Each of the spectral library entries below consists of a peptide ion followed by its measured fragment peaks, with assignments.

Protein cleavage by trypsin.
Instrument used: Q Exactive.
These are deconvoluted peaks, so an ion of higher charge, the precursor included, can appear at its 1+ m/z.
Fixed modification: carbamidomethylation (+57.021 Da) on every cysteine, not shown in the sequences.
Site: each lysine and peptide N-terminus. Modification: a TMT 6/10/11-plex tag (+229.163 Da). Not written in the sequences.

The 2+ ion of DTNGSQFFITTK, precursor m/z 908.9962
120.081	147	F immonium
136.076	45	?
158.093	24	?
172.087	69	?
173.150	46	?
175.119	101	?
175.156	24	?
176.160	73	?
186.153	66	?
188.160	95	?
216.098	24	int(TN)
230.170	999	intact tag
248.181	55	?
273.212	71	?
301.244	52	?
303.223	49	?
304.034	26	?
313.207	27	?
329.238	43	?
331.218	89	?
343.254	32	?
344.213	70	?
345.197	270	b1
348.244	26	?
376.275	350	y1
415.286	44	?
418.249	80	a2
443.281	98	?
446.245	76	b2
457.296	55	?
463.271	24	?
473.329	110	?
477.323	181	y2
502.297	179	?
532.292	51	a3
534.345	31	?
556.365	107	?
560.288	96	b3
578.371	253	y3
617.309	97	b4
617.382	35	?
669.448	29	?
676.345	111	a5
691.455	123	y4
704.342	95	b5
721.367	57	?
804.404	64	a6
814.388	45	b6-H2O
832.399	230	b6
838.524	108	y5
877.005	30	?
900.482	47	prec-NH3^2
951.473	91	a7
979.468	202	b7
985.591	81	y6
1040.531	43	?
1098.539	56	a8
1126.535	152	b8
1195.592	121	?
1239.616	108	b9
1658.856	87	?
1661.859	52	?
1772.957	43	?
1816.986	427	prec
Confidence in the match: almost certain